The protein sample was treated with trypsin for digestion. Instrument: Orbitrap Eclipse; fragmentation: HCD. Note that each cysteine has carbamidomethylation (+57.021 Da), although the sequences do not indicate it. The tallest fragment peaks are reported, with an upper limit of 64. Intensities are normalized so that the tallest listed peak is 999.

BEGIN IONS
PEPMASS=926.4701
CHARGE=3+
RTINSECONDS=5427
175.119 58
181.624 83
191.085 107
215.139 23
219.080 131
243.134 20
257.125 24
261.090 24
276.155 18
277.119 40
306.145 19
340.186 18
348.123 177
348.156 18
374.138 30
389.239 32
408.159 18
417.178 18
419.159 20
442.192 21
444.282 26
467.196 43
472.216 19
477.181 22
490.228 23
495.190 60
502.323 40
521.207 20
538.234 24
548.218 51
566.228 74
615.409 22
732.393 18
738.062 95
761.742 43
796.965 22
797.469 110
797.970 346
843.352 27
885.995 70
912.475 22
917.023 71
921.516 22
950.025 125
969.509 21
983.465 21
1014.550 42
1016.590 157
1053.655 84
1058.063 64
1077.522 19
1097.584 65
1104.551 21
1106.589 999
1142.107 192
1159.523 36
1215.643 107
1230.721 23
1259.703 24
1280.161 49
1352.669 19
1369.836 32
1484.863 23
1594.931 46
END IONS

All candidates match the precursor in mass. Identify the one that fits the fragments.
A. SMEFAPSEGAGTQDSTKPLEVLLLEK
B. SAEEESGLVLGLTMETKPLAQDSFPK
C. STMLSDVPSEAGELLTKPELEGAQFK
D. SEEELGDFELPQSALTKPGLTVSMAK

Answer: A (SMEFAPSEGAGTQDSTKPLEVLLLEK).

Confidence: very strong, 99%
Fragment assignments: {"191.085": "a2", "215.139": "int LE-CO", "219.080": "b2", "243.134": "int LE", "261.090": "int ME", "276.155": "y2", "277.119": "int EF", "340.186": "int PLE", "348.123": "b3", "348.156": "int EFA", "389.239": "y3", "408.159": "int MEF", "442.192": "int PSEGA", "467.196": "a4", "477.181": "b4-H2O", "495.190": "b4", "502.323": "y4", "538.234": "a5", "548.218": "b5-H2O", "566.228": "b5", "615.409": "y5", "885.995": "y16^2+", "921.516": "y17^2+", "950.025": "y18^2+", "1014.550": "y19^2+", "1053.655": "y9", "1058.063": "y20^2+", "1097.584": "y21-H2O^2+", "1106.589": "y21^2+", "1142.107": "y22^2+", "1215.643": "y23^2+", "1280.161": "y24^2+", "1369.836": "y12", "1484.863": "y13"}